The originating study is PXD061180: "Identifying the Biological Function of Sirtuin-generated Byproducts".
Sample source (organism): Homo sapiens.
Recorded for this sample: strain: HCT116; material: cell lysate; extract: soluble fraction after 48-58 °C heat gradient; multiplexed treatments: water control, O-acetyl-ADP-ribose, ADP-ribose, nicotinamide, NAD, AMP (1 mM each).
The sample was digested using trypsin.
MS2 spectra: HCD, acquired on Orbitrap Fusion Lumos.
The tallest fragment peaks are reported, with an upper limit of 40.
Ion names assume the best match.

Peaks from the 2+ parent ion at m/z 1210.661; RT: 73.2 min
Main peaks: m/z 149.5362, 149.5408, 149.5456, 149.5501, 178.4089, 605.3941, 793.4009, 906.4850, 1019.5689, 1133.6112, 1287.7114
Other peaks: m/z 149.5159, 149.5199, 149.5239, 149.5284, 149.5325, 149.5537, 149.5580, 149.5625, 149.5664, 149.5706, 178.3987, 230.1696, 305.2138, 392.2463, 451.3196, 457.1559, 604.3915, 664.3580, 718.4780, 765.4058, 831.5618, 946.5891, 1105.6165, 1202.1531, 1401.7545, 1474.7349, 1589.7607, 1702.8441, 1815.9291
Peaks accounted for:
451.32 y1 +K[+304.2071]
605.39 y3 +PG
718.48 y4 +L
831.56 y5 +L
946.59 y6 +D
1287.71 y9 +PED
1401.75 y10 +N
392.25 b1 +[+304.2071]-S
664.36 b4 +TGN
793.40 b5 +E
906.49 b6 +L
1019.57 b7 +L
1133.61 b8 +N
1474.73 b11 +PED
1589.76 b12 +D
1702.84 b13 +L
1815.93 b14 +L
765.41 a5
1105.62 a8
1202.15 precursor-NH3^2+
457.16 internal PEDD
305.21 cleaved tag
First choice: [+304.2071]-STGNELLNPEDDLLPGK[+304.2071] (secure, 99%)
Mods: a TMTpro tag on the N-terminus and a TMTpro tag on K17
Chemical formula: C93[13C]14H176N22[15N]4O36
Intensity explained: 67%
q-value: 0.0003
From protein: Gephyrin (GPHN, Q9NQX3)
Protein's organism: Homo sapiens
Observed mass: 2419.307 Da